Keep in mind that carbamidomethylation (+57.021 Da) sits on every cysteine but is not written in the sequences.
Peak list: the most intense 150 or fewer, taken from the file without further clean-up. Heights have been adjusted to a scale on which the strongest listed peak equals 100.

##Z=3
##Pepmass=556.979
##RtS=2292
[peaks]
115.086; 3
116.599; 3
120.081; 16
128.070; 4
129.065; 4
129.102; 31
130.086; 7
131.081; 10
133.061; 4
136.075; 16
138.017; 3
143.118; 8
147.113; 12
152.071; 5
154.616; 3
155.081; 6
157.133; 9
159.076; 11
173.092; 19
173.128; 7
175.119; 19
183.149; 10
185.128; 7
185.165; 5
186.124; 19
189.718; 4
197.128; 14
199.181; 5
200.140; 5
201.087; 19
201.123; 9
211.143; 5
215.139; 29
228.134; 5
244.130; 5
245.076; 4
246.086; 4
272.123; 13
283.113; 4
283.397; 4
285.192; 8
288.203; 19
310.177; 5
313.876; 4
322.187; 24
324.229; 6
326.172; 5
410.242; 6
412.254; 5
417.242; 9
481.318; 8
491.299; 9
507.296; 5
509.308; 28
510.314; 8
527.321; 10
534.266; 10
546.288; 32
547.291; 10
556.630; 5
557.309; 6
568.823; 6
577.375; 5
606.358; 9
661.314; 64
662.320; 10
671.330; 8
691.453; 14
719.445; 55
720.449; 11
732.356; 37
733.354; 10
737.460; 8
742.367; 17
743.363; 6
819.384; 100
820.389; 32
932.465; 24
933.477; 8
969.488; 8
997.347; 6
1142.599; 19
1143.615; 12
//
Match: EIGKVPLLSADEEIR
Est. probability: 99%
Also possible: none
PTMs: none; Monoisotopic mass: 1667.9094 Da; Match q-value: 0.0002; Source protein: RNA polymerase sigma factor SigA (rpoD, B0ME78); Protein positions: 107-121; Protein's organism: Anaerostipes caccae; Measured neutral mass: 1667.915 Da; Residues whose order the peaks leave open: E1-V5, P6-L7
Peak identities: 131.08: internal-SA-28 | 159.08: internal-SA | 173.13: internal-LS-28 | 175.12: y1 | 183.15: internal-PL-28 | 186.12: internal-GK | 197.13: internal-VP | 201.12: internal-LS | 211.14: internal-PL | 215.14: a2 | 245.08: internal-DE | 285.19: internal-GKV | 288.20: y2 | 324.23: internal-PLL | 410.24: b4-18 | 417.24: y3 | 509.31: b5-18 | 510.31: b5-18+i | 527.32: b5 | 546.29: y4 | 547.29: y4+i | 606.36: b6-18 | 661.31: y5 | 662.32: y5+i | 719.45: b7-18 | 720.45: b7-18+i | 732.36: y6 | 733.35: y6+i | 737.46: b7 | 819.38: y7 | 820.39: y7+i | 932.47: y8 | 1142.60: y10

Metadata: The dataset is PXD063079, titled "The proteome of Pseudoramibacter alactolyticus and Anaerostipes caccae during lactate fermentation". The study's record names Anaerostipes caccae and Pseudoramibacter alactolyticus. Conditions of this sample: material: cells; time: mid-exponential phase. The sample was digested using trypsin. Recorded with HCD fragmentation (instrument: Q Exactive).